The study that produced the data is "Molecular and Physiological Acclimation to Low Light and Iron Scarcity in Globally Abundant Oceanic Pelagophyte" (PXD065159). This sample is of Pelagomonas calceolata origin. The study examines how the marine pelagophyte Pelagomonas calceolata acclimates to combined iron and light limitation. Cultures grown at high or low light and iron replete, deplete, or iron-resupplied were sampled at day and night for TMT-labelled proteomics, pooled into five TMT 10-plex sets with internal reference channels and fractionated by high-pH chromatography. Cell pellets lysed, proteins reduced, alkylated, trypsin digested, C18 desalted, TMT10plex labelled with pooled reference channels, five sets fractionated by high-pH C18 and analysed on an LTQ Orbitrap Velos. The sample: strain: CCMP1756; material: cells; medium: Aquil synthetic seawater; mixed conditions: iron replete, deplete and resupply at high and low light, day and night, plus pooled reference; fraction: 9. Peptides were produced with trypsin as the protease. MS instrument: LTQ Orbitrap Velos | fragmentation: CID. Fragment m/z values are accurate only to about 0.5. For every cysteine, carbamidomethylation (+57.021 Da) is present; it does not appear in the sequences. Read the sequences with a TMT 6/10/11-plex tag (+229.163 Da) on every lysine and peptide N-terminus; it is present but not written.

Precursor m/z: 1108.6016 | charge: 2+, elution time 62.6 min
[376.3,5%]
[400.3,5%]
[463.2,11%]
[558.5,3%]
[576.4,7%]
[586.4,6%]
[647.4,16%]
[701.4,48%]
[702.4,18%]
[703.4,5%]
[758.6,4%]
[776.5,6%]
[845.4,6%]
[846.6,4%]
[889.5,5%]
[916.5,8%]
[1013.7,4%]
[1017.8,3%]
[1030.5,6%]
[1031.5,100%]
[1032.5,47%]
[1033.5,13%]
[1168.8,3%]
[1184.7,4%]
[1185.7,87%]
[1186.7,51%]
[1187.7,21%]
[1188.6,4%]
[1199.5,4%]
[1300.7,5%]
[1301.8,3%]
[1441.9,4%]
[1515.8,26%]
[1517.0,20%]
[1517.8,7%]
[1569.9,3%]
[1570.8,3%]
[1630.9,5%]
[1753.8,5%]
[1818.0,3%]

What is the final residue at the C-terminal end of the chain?
Lysine, i.e. K.

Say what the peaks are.
m/z 376.3: y1+
m/z 463.2: y2+
m/z 576.4: y3+
m/z 647.4: y4+
m/z 776.5: y5+
m/z 889.5: y6+
m/z 1017.8: y7+
m/z 1185.7: y9+
m/z 1300.7: y10+
m/z 1515.8: y13+
m/z 1630.9: y14+
m/z 400.3: b2+
m/z 586.4: b3+
m/z 701.4: b4+
m/z 845.4: b6+
m/z 916.5: b7+
m/z 1031.5: b8+
m/z 1199.5: b10+
m/z 1569.9: b13+
m/z 1753.8: b15+
m/z 1168.8: y9-NH3+
m/z 1441.9: y12-NH3+
m/z 702.4: b4+ isotope
m/z 846.6: b6+ isotope
m/z 1032.5: b8+ isotope
m/z 1186.7: y9+ isotope
m/z 1301.8: y10+ isotope
m/z 1517.0: y13+ isotope
m/z 1570.8: b13+ isotope

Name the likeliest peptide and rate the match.
1. GLWDGSADPAQLEALSK, high, 99%

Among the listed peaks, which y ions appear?
y1, y2, y3, y4, y5, y6, y7, y9, y10, y13 and y14.

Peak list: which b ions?
b2, b3, b4, b6, b7, b8, b10, b13 and b15.